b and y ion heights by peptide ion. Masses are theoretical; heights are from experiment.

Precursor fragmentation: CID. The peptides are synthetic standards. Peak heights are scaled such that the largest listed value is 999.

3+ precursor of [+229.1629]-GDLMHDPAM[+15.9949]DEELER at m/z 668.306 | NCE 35
(287.192, 10) (b1),
(392.205, 160) (b5^2),
(402.219, 180) (b2),
(417.246, 50) (y3),
(449.718, 999) (b6^2),
(469.200, 30) (y7^2),
(498.245, 70) (b7^2),
(504.719, 10) (y8^2),
(515.303, 130) (b3),
(533.763, 60) (b8^2),
(546.288, 60) (y4),
(553.245, 390) (y9^2),
(607.281, 100) (b9^2),
(610.759, 150) (y10^2),
(646.343, 729) (b4),
(675.331, 60) (y5),
(679.288, 60) (y11^2),
(729.316, 60) (b11^2),
(744.808, 20) (y12^2),
(783.402, 160) (b5),
(790.358, 100) (y6),
(793.837, 90) (b12^2),
(801.350, 110) (y13^2),
(850.379, 40) (b13^2),
(898.429, 350) (b6),
(914.900, 90) (b14^2),
(937.393, 90) (y7),
(1008.430, 60) (y8),
(1105.483, 420) (y9),
(1220.510, 70) (y10)

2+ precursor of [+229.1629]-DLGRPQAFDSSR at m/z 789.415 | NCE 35
(345.197, 50) (b1),
(349.183, 230) (y3),
(464.210, 10) (y4),
(611.278, 20) (y5),
(615.327, 50) (b9^2),
(617.320, 999) (y11^2),
(671.404, 60) (b4),
(682.315, 20) (y6),
(702.359, 40) (b11^2),
(768.457, 60) (b5),
(907.427, 110) (y8),
(1229.648, 340) (b9),
(1233.633, 30) (y11),
(1403.712, 30) (b11)

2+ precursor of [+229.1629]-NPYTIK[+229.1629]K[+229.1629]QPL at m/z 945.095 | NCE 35
(344.213, 60) (b1),
(441.266, 10) (b2),
(588.363, 40) (b6^2),
(604.329, 20) (b3),
(643.434, 40) (y7^2),
(705.377, 40) (b4),
(714.471, 60) (y4),
(724.966, 10) (y8^2),
(766.992, 120) (b7^2),
(773.492, 340) (y9^2),
(818.461, 40) (b5),
(831.021, 999) (b8^2),
(879.548, 70) (b9^2),
(1071.729, 70) (y5),
(1175.719, 30) (b6),
(1184.813, 30) (y6),
(1285.861, 40) (y7),
(1545.977, 100) (y9),
(1661.035, 20) (b8)

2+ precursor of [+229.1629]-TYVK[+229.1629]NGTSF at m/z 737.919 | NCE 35
(253.118, 10) (y2),
(331.218, 190) (b1),
(475.807, 330) (b4^2),
(491.282, 20) (y7^2),
(494.281, 230) (b2),
(525.230, 30) (y5),
(532.829, 400) (b5^2),
(561.340, 250) (b6^2),
(572.814, 170) (y8^2),
(593.350, 260) (b3),
(611.863, 999) (b7^2),
(655.379, 879) (b8^2),
(882.488, 400) (y6),
(950.608, 90) (b4),
(981.557, 230) (y7),
(1064.651, 40) (b5),
(1121.672, 20) (b6),
(1144.620, 350) (y8),
(1222.720, 20) (b7)

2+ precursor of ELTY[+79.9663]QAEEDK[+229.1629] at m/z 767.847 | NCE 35
(344.182, 20) (b3),
(376.276, 410) (y1),
(474.745, 90) (y6^2),
(491.303, 529) (y2),
(587.211, 60) (b4),
(596.260, 120) (y7^2),
(620.345, 659) (y3),
(646.784, 360) (y8^2),
(703.326, 120) (y9^2),
(715.270, 130) (b5),
(749.388, 999) (y4),
(786.307, 80) (b6),
(820.425, 689) (y5),
(915.350, 120) (b7),
(948.484, 380) (y6),
(1044.392, 150) (b8),
(1159.419, 130) (b9),
(1191.513, 100) (y7),
(1292.561, 30) (y8)

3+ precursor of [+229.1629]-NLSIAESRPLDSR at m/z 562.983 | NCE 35
(175.119, 11) (y1),
(245.635, 22) (y4^2),
(262.151, 456) (y2),
(415.728, 152) (y7^2),
(515.767, 11) (y9^2),
(544.329, 65) (b3),
(550.817, 33) (b8^2),
(587.315, 22) (y5),
(655.885, 22) (b10^2),
(657.413, 22) (b4),
(672.367, 11) (y12^2),
(713.399, 999) (b11^2),
(728.450, 11) (b5),
(756.915, 11) (b12^2),
(857.493, 87) (b6)

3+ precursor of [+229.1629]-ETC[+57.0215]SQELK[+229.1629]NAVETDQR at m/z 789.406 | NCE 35
(303.178, 190) (y2),
(359.213, 10) (b1),
(519.252, 20) (y4),
(645.354, 20) (y9^2),
(648.295, 10) (y5),
(701.896, 60) (y10^2),
(717.887, 40) (b8^2),
(747.363, 20) (y6),
(766.418, 10) (y11^2),
(774.908, 80) (b9^2),
(810.427, 70) (b10^2),
(818.400, 10) (y7),
(859.961, 90) (b11^2),
(924.482, 110) (b12^2),
(932.443, 20) (y8),
(964.424, 40) (b6),
(975.006, 20) (b13^2),
(1004.502, 40) (y15^2),
(1032.520, 999) (b14^2),
(1077.508, 10) (b7),
(1096.549, 50) (b15^2)

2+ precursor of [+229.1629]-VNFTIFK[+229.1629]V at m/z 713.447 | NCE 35
(329.239, 576) (b1),
(368.252, 65) (y4^2),
(443.282, 478) (b2),
(475.344, 478) (y2),
(492.310, 65) (y6^2),
(549.331, 152) (y7^2),
(590.350, 467) (b3),
(622.413, 999) (y3),
(691.398, 815) (b4),
(735.497, 348) (y4),
(804.482, 391) (b5),
(836.544, 423) (y5),
(951.550, 195) (b6),
(983.613, 195) (y6),
(1097.656, 456) (y7)

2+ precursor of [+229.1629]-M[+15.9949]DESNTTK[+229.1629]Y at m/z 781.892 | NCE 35
(377.206, 40) (b1),
(428.242, 330) (y5^2),
(492.233, 140) (b2),
(539.339, 170) (y2),
(593.793, 10) (y8^2),
(621.275, 90) (b3),
(640.387, 160) (y3),
(691.355, 669) (b8^2),
(708.307, 70) (b4),
(741.434, 999) (y4),
(822.350, 50) (b5),
(855.477, 170) (y5),
(923.398, 40) (b6),
(942.509, 250) (y6),
(1024.445, 40) (b7),
(1071.552, 420) (y7),
(1186.579, 120) (y8)

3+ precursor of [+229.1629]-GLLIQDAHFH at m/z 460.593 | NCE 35
(156.077, 20) (y1),
(220.606, 20) (y3^2),
(256.124, 80) (y4^2),
(303.145, 60) (y2),
(400.276, 100) (b2),
(434.209, 130) (y7^2),
(440.204, 90) (y3),
(511.241, 110) (y4),
(513.360, 999) (b3),
(539.316, 120) (b8^2),
(612.851, 70) (b9^2),
(626.268, 859) (y5),
(754.327, 240) (y6),
(867.411, 10) (y7),
(869.529, 30) (b6),
(940.567, 10) (b7)